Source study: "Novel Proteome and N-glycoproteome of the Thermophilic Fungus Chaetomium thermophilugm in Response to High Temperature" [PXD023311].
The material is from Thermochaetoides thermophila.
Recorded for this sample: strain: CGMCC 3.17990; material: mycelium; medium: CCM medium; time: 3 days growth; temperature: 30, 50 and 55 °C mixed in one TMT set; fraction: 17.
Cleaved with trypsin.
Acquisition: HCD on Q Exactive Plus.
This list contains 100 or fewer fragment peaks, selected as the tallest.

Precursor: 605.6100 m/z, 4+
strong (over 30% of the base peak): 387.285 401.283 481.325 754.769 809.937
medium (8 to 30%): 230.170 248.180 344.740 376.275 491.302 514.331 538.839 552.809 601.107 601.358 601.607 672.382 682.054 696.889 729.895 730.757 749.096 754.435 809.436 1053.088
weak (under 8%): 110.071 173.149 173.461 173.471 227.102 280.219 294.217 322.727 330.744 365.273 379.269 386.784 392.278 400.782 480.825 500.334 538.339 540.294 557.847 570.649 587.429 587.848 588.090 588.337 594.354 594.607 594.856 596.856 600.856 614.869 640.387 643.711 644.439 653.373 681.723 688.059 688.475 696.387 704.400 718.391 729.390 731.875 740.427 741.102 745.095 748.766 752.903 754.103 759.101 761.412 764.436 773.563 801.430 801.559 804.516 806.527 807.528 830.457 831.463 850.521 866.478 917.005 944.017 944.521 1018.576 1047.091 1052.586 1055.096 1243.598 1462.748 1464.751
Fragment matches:
376.275 y1
491.302 y2
481.325 y4^2
538.839 y5^2
653.373 y7^2
696.889 y8^2
761.412 y9^2
809.937 y10^2
540.294 y10^3
866.478 y11^2
917.005 y12^2
587.429 b1
294.217 b1^2
688.475 b2
344.740 b2^2
801.559 b3
401.283 b3^2
514.331 b5^2
557.847 b6^2
614.869 b7^2
672.382 b8^2
729.895 b9^2
643.711 b11^3
682.054 b12^3
752.903 y9-17^2
801.430 y10-17^2
392.278 b3-18^2
773.563 a3
601.107 precursor-18^4
601.358 precursor-17^4
227.102 internal PE
230.170 cleaved tag
601.607 precursor-17^4 isotope
Sequences that fit:
#1 [TMT6plex]-K[TMT6plex]TLPESNDDK[TMT6plex]LDK[TMT6plex] (prob. 99%)
Calculated monoisotopic mass: 2418.4141 Da
Protein: Uncharacterized protein (CTHT_0037280, G0S7X0)
Protein positions: 356-368
Species: Chaetomium thermophilum
Order taken from the database: K10-L11